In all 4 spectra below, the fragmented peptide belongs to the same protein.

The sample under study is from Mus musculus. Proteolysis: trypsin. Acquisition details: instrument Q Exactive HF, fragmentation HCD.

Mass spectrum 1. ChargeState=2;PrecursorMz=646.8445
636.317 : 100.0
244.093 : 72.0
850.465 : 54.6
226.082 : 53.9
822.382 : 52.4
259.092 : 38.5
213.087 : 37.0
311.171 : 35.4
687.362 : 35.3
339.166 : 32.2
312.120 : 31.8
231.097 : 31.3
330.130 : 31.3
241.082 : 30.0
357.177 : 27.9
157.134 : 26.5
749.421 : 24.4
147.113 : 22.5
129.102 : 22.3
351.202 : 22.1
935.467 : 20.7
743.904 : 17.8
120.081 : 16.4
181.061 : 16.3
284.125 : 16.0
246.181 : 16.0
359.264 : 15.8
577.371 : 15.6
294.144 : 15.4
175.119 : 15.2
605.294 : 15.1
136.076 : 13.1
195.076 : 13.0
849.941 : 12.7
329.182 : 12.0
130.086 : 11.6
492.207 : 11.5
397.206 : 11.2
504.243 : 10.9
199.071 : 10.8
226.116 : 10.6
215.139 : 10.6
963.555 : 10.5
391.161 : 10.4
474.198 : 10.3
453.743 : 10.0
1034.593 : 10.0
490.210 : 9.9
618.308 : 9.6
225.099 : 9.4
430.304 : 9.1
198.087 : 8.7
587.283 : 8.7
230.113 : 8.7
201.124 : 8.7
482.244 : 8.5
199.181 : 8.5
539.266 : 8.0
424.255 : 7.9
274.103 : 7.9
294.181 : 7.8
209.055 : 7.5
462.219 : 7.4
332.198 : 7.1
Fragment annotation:
850.47 → y8
259.09 → b2
312.12 → b3-H2O
231.10 → a2
330.13 → b3
241.08 → b2-H2O
749.42 → y7
147.11 → y1
129.10 → y1-H2O
120.08 → imm F
246.18 → y2
359.26 → y3
577.37 → y5
130.09 → y1-NH3
963.56 → y9
391.16 → int GDFA
1034.59 → y10
430.30 → y4
274.10 → int TGD
332.20 → int FAL
Ranking: {"EEAITGDFALVK": "high"}

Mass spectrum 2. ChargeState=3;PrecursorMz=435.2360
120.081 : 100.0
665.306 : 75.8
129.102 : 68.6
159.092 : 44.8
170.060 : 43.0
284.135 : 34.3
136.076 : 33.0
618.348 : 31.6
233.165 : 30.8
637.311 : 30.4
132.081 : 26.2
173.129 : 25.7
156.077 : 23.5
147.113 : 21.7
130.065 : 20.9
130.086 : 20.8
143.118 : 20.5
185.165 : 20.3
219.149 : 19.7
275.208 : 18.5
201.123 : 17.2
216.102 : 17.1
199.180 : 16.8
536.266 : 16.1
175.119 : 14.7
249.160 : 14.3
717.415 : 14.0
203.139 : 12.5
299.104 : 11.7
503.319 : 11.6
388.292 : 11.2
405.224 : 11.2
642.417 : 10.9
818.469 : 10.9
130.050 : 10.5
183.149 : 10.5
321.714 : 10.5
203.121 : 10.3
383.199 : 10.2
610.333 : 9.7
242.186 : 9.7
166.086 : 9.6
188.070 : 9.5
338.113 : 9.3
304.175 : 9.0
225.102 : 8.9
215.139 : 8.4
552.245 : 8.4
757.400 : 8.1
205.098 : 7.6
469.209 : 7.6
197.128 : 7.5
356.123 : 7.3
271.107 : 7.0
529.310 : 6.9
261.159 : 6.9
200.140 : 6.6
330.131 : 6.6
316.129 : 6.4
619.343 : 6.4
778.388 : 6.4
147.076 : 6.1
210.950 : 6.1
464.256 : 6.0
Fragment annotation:
129.10 → y1-H2O
159.09 → imm W
618.35 → y5
147.11 → y1
130.09 → y1-NH3
275.21 → y2
717.42 → y6
503.32 → y4
388.29 → y3
818.47 → y7
316.13 → b2
Ranking: {"WEGLTVDDIKK": "very high"}

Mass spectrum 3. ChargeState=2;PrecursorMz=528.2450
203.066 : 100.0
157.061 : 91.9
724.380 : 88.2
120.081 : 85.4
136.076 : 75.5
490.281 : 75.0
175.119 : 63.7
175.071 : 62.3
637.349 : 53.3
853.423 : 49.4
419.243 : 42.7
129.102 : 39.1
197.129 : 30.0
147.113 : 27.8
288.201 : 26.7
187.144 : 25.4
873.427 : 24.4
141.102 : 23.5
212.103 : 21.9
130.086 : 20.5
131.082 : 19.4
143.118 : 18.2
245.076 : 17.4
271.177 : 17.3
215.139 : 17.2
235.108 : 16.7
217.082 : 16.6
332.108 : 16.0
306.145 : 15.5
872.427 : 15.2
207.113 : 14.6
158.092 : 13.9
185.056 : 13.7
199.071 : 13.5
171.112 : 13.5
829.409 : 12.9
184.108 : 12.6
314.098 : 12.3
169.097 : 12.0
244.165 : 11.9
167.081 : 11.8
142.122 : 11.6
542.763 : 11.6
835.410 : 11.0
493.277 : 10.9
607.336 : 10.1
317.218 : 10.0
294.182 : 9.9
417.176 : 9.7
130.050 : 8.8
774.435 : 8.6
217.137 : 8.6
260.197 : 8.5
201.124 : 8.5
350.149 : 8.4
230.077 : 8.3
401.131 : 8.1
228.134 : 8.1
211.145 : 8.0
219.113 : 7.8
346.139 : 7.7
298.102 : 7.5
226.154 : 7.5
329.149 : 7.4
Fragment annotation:
203.07 → b2
724.38 → y6
120.08 → imm F
490.28 → y4
175.12 → y1
175.07 → a2
637.35 → y5
853.42 → y7
419.24 → y3
288.20 → y2
245.08 → int DE
271.18 → y2-NH3
235.11 → int SF
217.08 → int ES
332.11 → b3
306.15 → int SFA
207.11 → int SF-CO
158.09 → y1-NH3
185.06 → b2-H2O
199.07 → int ES-H2O
314.10 → b3-H2O
835.41 → y7-H2O
401.13 → b4-H2O
219.11 → int FA
Ranking: {"SDESFAMIR": "very high"}

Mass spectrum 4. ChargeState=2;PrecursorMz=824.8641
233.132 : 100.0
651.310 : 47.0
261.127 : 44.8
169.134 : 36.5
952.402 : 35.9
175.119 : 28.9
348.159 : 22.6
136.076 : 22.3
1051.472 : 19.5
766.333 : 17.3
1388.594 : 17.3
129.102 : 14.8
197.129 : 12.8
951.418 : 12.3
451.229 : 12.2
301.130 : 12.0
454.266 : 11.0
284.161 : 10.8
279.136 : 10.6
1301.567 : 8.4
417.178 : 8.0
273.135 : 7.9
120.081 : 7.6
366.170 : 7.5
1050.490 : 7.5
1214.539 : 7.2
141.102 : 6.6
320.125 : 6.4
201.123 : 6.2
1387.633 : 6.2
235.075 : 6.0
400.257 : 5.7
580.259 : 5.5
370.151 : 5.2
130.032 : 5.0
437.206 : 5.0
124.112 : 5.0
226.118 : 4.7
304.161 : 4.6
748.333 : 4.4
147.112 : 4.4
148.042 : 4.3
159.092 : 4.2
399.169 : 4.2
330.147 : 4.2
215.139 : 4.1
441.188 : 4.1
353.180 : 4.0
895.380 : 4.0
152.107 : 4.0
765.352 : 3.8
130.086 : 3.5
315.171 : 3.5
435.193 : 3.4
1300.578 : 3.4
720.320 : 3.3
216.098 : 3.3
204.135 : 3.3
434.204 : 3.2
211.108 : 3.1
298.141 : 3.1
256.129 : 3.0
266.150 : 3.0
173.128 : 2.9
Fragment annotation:
233.13 → a2
651.31 → y5
261.13 → b2
952.40 → y8
175.12 → y1
348.16 → b3
136.08 → imm Y
1051.47 → y9
766.33 → y6
1388.59 → y12
197.13 → b2-CH4SO
451.23 → y3
284.16 → b3-CH4SO
1301.57 → y11
417.18 → b4-H2O
120.08 → imm F
1214.54 → y10
201.12 → int IS
437.21 → int SSYV
304.16 → y2
748.33 → y6-H2O
330.15 → b3-H2O
895.38 → y7
435.19 → b4
434.20 → y3-NH3
173.13 → int IS-CO
Ranking: {"M[+15.9949]ISSYVGEN[+0.9840]AEFER": "very high"}

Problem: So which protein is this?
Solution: Succinyl-CoA:3-ketoacid coenzyme A transferase 1, mitochondrial (Oxct1, Q9D0K2).

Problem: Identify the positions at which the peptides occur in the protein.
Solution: MISSYVGENAEFER (111-124), EEAITGDFALVK (200-211), SDESFAMIR (382-390), WEGLTVDDIKK (490-500).

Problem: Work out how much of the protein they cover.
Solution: 9% of the protein: 46 of 520 residues.